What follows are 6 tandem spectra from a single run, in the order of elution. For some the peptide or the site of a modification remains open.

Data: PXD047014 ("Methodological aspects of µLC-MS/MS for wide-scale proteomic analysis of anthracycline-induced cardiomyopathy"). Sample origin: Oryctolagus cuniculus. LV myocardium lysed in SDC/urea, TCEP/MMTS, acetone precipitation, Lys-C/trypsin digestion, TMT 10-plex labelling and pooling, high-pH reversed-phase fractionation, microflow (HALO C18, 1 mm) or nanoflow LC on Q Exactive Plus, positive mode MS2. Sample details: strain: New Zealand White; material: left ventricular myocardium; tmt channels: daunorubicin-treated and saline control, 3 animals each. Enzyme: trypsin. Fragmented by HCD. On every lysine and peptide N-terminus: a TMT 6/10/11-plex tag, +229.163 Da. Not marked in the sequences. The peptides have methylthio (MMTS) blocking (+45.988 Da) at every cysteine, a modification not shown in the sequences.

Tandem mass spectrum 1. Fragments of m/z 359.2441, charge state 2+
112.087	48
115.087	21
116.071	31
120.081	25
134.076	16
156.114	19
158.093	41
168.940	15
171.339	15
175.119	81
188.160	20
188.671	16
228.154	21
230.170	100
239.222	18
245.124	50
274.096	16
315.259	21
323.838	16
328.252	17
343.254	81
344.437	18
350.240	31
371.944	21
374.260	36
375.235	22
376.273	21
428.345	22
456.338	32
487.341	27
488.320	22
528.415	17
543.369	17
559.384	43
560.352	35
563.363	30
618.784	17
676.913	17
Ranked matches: not identified
Observed mass: 716.474 Da

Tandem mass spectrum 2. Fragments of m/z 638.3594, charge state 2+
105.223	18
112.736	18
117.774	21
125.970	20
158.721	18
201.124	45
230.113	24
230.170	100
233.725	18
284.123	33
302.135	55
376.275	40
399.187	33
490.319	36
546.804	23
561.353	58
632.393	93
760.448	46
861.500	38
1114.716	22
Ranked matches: unassigned
Observed mass: 1274.704 Da

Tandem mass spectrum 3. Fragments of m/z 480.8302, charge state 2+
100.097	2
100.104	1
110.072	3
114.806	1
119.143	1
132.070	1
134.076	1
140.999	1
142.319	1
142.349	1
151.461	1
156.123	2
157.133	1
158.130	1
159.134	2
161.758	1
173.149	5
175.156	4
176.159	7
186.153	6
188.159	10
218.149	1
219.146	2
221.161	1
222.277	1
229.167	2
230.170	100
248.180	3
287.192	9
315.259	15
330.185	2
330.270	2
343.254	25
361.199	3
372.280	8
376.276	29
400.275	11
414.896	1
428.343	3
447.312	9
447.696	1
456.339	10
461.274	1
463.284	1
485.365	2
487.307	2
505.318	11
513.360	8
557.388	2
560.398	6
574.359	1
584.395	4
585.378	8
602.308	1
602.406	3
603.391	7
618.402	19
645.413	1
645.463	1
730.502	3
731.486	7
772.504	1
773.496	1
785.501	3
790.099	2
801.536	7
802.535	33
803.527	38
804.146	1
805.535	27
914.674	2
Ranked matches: no confident match
Observed mass: 959.646 Da

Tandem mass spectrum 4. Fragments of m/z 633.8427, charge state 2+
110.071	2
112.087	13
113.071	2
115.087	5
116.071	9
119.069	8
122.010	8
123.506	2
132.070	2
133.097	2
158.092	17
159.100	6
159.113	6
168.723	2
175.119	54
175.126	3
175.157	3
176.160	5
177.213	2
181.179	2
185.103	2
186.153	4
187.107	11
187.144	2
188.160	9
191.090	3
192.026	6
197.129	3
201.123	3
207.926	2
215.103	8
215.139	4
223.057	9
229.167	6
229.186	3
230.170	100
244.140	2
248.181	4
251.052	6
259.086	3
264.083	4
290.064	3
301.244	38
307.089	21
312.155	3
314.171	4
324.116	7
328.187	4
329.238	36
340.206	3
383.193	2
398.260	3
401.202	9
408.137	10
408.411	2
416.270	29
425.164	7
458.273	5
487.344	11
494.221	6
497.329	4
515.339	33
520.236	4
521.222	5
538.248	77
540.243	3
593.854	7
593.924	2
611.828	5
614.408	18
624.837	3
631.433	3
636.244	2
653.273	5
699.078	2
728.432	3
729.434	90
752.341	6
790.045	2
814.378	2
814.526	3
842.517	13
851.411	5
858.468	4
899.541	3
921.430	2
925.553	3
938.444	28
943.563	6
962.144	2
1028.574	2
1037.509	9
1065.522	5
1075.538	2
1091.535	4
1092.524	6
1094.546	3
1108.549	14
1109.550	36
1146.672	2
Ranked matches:
1) VASLELTCR 40%
Observed mass: 1265.671 Da
Peak identities:
imm(R-NH3)	112.087
y1-NH3	158.092
y1	175.119
int. LT-CO	187.144
int. LT-H2O	197.129
int. SL	201.123
int. LT	215.139
int. TC-CO	223.057
tag ion	230.170
int. TC	251.052
a1	301.244
y2-NH3	307.089
y2	324.116
b1	329.238
int. ASLE	401.202
y3-NH3	408.137
y3	425.164
y4-H2O	520.236
y4-NH3	521.222
y4	538.248
p-H2O(2+)	624.837
b5	729.434
a6	814.526
b6	842.517
b7-H2O	925.553
y8	938.444
b7	943.563

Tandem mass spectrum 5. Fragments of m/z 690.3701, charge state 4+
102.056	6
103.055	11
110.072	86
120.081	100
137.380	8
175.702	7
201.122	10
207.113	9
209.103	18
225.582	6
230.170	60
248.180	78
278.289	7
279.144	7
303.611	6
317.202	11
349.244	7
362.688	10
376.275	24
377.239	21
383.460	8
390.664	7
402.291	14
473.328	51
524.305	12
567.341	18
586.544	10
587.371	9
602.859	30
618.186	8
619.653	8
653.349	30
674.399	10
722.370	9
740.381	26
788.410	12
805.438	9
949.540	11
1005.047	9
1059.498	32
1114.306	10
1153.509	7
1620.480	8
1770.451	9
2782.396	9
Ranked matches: no confident match
Observed mass: 2757.451 Da

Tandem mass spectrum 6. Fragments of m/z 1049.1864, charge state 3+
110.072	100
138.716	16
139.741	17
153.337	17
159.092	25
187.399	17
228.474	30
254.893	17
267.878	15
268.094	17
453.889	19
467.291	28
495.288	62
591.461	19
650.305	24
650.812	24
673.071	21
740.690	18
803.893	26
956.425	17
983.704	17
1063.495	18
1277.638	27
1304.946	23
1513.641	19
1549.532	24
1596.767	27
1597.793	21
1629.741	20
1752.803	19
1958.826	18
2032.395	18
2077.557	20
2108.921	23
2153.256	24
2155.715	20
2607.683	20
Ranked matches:
1) AGHPFMWNEHLGYVLTCPSNLGTGLR 60%
Observed mass: 3144.537 Da
Peak identities:
imm(H)	110.072
imm(W)	159.092
a3	467.291
b3	495.288
b9(2+)	650.305
b9(2+)+i	650.812
b12(2+)	803.893
y10	1063.495
y12	1277.638
y15	1596.767
b13-NH3	1752.803